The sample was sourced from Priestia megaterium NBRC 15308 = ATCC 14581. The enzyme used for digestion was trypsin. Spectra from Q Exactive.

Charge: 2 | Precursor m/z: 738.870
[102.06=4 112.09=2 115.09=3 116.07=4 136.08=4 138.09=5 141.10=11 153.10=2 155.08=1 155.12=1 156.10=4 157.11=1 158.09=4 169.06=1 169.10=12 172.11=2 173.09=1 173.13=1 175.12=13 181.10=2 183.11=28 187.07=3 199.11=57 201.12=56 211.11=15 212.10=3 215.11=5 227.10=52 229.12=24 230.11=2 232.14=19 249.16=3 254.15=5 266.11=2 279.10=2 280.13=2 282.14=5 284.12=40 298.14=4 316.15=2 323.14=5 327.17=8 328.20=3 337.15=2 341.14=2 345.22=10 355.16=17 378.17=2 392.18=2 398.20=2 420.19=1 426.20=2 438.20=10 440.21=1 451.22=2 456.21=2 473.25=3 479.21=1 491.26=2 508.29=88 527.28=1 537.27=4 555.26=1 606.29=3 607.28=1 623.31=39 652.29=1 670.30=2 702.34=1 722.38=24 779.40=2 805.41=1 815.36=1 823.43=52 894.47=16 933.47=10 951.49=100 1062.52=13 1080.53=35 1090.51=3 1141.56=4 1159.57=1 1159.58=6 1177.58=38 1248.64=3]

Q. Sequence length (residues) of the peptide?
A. It has 14 residues.

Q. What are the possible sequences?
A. EVAPEGATVDYIGR
Estimated confidence: almost certain, 99%

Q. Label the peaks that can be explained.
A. 951.49 is y9; 508.29 is y4; 199.11 is internal PE-CO; 201.12 is a2; 227.10 is internal PE; 823.43 is y7; 284.12 is internal PEG; 623.31 is y5; 1177.58 is y11; 1080.53 is y10; 722.38 is y6; 229.12 is b2; 232.14 is y2; 355.16 is internal APEG; 894.47 is y8; 211.11 is b2-H2O; 1062.52 is y10-H2O; 175.12 is y1; 169.10 is internal AP; 141.10 is internal AP-CO; 345.22 is y3; 933.47 is y9-H2O; 1159.58 is y11-H2O; 282.14 is b3-H2O; 215.11 is y2-NH3; 158.09 is y1-NH3; 102.06 is a1; 298.14 is internal APE; 136.08 is immonium Y; 212.10 is internal GAT-H2O; 606.29 is y5-NH3; 328.20 is y3-NH3; 187.07 is internal EG; 266.11 is internal PEG-H2O; 279.10 is internal DY; 491.26 is y4-NH3; 378.17 is internal VDY; 280.13 is internal APE-H2O; 316.15 is internal TVD; 112.09 is immonium R-NH3; 230.11 is internal GAT; 456.21 is internal PEGAT; 392.18 is internal DYI; 479.21 is internal TVDY; 155.08 is internal AT-H2O; 173.09 is internal AT; 157.11 is y1-H2O; 169.06 is internal EG-H2O

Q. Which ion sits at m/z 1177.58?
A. The peak at m/z 1177.58 is assigned to y11, which represents the last 11 residues (PEGATVDYIGR), charge 1+.

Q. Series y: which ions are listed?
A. y1, y2, y3, y4, y5, y6, y7, y8, y9, y10 and y11.